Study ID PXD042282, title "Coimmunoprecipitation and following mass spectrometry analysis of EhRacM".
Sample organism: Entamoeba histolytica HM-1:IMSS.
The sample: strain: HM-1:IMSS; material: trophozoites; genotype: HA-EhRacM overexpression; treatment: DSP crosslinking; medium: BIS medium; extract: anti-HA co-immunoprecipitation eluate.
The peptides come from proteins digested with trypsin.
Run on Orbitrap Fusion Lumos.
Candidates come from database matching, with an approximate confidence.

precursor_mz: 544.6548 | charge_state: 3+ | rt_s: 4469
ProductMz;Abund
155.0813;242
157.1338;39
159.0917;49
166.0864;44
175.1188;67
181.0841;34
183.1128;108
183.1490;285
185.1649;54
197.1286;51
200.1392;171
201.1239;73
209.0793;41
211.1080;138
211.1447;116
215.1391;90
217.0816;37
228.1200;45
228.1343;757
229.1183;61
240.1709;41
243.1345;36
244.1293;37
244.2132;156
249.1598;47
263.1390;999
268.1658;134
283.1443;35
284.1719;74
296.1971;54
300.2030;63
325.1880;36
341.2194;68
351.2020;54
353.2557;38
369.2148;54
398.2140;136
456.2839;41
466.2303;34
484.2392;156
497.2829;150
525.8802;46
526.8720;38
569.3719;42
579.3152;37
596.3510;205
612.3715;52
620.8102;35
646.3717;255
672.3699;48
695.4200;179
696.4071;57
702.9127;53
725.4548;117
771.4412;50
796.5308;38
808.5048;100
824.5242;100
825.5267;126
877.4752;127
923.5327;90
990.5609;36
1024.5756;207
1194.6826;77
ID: INLPGITDLVVVNHK
How sure: very high
Could also be: none
Molecular formula: C74H126N20O21 | Cleavages seen: 11 of 14 | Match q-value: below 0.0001
Peak identities: 200.1392: a2, 211.1080: b2-NH3, 228.1343: b2, 268.1658: internal LPG, 284.1719: y2, 325.1880: internal NLP, 341.2194: b3, 369.2148: internal PGIT, 398.2140: y3, 484.2392: internal PGITD, 497.2829: y4, 596.3510: y5, 646.3717: y12^2, 695.4200: y6, 702.9127: y13^2, 808.5048: y7, 923.5327: y8, 1024.5756: y9, 1194.6826: y11